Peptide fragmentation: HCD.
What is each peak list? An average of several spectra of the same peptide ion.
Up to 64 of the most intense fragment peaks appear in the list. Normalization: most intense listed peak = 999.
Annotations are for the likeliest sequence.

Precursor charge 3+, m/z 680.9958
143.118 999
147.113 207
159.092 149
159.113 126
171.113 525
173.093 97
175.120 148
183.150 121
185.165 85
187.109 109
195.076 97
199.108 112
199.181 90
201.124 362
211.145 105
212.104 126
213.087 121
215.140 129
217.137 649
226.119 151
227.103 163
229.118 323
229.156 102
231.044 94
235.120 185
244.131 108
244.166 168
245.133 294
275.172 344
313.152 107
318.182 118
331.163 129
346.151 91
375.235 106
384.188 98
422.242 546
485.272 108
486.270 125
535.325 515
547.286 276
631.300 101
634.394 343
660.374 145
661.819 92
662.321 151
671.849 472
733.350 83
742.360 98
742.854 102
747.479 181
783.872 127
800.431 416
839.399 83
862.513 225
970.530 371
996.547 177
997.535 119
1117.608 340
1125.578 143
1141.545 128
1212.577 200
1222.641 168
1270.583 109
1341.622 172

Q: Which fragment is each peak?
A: y1 at 147.11, y3 at 275.17, y4 at 422.24, y5 at 535.33, y6 at 634.39, y7 at 747.48, y8 at 862.51, y9 at 1270.58, y10 at 1341.62, b2 at 171.11, y2-NH3 at 201.12, a2 at 143.12, a3 at 244.17, internal TQT-H2O at 313.15, internal IFG at 318.18, internal TQT at 331.16

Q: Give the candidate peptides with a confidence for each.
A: AVTQTAQAC[Glutathione]DLVIFGAK
Assignment confidence: confident, 99%

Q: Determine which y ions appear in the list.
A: y1, y3, y4, y5, y6, y7, y8, y9 and y10.

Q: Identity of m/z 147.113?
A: The ion observed at m/z 147.113 is y1. It represents the last residue (K), charge 1+.

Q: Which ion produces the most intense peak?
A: m/z: 143.118 | Ion: a2 | Description: the first 2 residues (AV), charge 1+, minus CO